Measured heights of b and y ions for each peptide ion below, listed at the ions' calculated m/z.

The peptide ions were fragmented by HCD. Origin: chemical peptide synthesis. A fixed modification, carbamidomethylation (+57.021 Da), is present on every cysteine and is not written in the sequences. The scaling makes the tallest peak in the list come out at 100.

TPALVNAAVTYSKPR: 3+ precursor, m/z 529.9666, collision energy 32
175.119[4] y1
199.108[22] b2
244.153[4] y4^2+
270.145[24] b3
272.172[18] y2
325.685[14] y5^2+
376.208[21] y6^2+
383.229[11] b4
400.267[10] y3
425.743[6] y7^2+
461.261[6] y8^2+
482.297[6] b5
487.299[50] y4
496.780[7] y9^2+
553.801[20] y10^2+
596.340[14] b6
603.336[23] y11^2+
650.362[58] y5
659.878[18] y12^2+
667.377[22] b7
695.396[22] y13^2+
707.390[2] b14^2+
738.414[16] b8
743.922[5] y14^2+
751.410[100] y6
837.483[2] b9
850.478[45] y7
921.515[24] y8
992.552[10] y9
1106.595[17] y10
1205.664[4] y11

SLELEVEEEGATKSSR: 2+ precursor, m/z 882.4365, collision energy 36
175.119[19] y1
201.123[90] b2
262.151[6] y2
330.166[90] b3
349.183[24] y3
443.250[23] b4
477.278[6] y4
572.293[13] b5
578.326[16] y5
596.794[6] y11^2+
649.363[6] y6
661.315[7] y12^2+
706.384[70] y7
835.427[57] y8
964.469[63] y9
1093.512[100] y10
1192.580[82] y11
1321.623[44] y12
1434.707[21] y13

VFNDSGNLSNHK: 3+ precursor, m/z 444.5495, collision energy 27
147.113[4] y1
247.144[21] b2
284.172[7] y2
299.669[3] y5^2+
356.690[2] y6^2+
385.201[5] y7^2+
398.215[7] y3
428.717[25] y8^2+
476.214[1] b4
485.247[32] y4
486.231[28] y9^2+
543.252[100] y10^2+
598.331[14] y5
616.786[93] y11^2+
712.374[8] y6
734.310[3] b7
769.395[25] y7
856.427[31] y8
971.454[19] y9
1085.497[3] y10

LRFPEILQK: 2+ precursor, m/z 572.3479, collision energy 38
147.113[18] y1
270.192[10] b2
275.171[7] y2
322.182[4] b5^2+
378.724[2] b6^2+
388.255[5] y3
417.261[9] b3
501.340[2] y4
643.356[100] b5
727.435[2] y6
756.440[59] b6
869.524[28] b7
874.503[1] y7
997.583[7] b8

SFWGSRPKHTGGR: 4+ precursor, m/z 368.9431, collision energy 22
175.119[2] y1
235.108[7] b2
264.138[7] y5^2+
289.162[3] y3
351.528[16] y10^3+
390.210[7] y4
413.555[100] y11^3+
462.578[13] y12^3+
498.278[3] y9^2+
526.789[23] y10^2+
619.829[2] y11^2+

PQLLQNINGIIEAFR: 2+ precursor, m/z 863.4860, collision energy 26
175.119[15] y1
226.119[100] b2
322.187[15] y2
339.203[95] b3
393.224[19] y3
452.287[35] b4
522.267[29] y4
580.345[22] b5
635.351[30] y5
694.388[12] b6
805.457[28] y7
807.472[26] b7
919.500[72] y8
921.515[11] b8
1032.584[33] y9
1146.627[56] y10
1274.685[67] y11
1387.769[48] y12
1500.853[45] y13

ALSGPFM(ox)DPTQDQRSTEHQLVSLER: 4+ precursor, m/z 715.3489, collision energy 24
185.128[35] b2
272.160[12] b3
528.281[12] y13^3+
603.346[6] y5
675.343[24] y17^3+
713.686[18] y18^3+
762.698[12] y19^3+
811.720[12] y20^3+
844.071[47] y21^3+
863.078[35] y22^3+
892.089[100] y23^3+
963.985[6] y16^2+
1012.511[6] y17^2+

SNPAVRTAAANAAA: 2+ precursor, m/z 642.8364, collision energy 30
161.092[50] y2
202.082[76] b2
232.129[11] y3
346.172[10] y4
370.172[24] b4
470.254[19] b10^2+
527.275[67] b11^2+
542.299[18] y12^2+
562.794[100] b12^2+
598.313[11] b13^2+
625.342[17] b6
726.389[14] b7
797.426[28] b8
816.432[17] y9
868.464[36] b9
939.501[54] b10
1053.544[40] b11
1083.591[38] y12
1124.581[28] b12

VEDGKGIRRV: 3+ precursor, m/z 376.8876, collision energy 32
118.086[3] y1
229.118[6] b2
274.187[3] y2
300.701[5] y5^2+
344.145[1] b3
364.748[4] y6^2+
393.259[92] y7^2+
450.772[62] y8^2+
506.288[22] b9^2+
515.294[100] y9^2+

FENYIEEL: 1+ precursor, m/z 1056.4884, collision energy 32
132.102[4] y1
261.145[2] y2
277.118[49] b2
390.187[5] y3
391.161[100] b3
554.225[38] b4
667.309[6] b5
796.351[4] b6
925.394[2] b7

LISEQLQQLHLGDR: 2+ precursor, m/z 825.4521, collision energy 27
175.119[21] y1
227.175[22] b2
290.146[6] y2
314.207[7] b3
347.167[50] y3
443.250[5] b4
460.251[38] y4
540.301[4] y9^2+
571.309[16] b5
595.830[9] b10^2+
597.310[57] y5
604.331[9] y10^2+
668.852[11] y11^2+
684.393[9] b6
710.394[28] y6
712.368[100] y12^2+
768.910[18] y13^2+
812.451[5] b7
838.453[36] y7
940.510[12] b8
966.512[51] y8
1053.594[10] b9
1079.596[35] y9
1190.653[22] b10
1207.654[16] y10
1303.737[18] b11
1336.697[5] y11
1360.758[4] b12
1423.729[31] y12
1475.785[7] b13

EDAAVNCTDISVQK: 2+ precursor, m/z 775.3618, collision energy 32
147.113[14] y1
245.077[35] b2
275.171[21] y2
316.114[68] b3
374.240[17] y3
387.151[41] b4
461.272[64] y4
486.219[5] b5
574.356[26] y5
689.383[19] y6
790.430[26] y7
950.461[36] y8
1064.504[100] y9
1163.573[37] y10
1234.610[11] y11

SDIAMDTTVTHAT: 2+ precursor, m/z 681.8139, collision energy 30
120.066[10] y1
191.103[3] y2
203.066[25] b2
316.150[100] b3
328.162[40] y3
387.187[53] b4
429.209[39] y4
518.228[10] b5
524.242[2] y10^2+
528.278[15] y5
629.325[16] y6
633.255[2] b6
730.373[29] y7
845.400[58] y8
976.440[61] y9
1047.478[62] y10
1160.562[6] y11

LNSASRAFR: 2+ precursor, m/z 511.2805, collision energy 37
175.119[100] y1
228.134[61] b2
315.166[19] b3
318.682[5] y5^2+
322.187[14] y2
354.201[16] y6^2+
393.224[29] y3
397.717[31] y7^2+
454.738[47] y8^2+
629.337[13] b6
636.358[5] y5
700.374[13] b7
707.395[4] y6
794.427[15] y7
847.442[26] b8
908.470[9] y8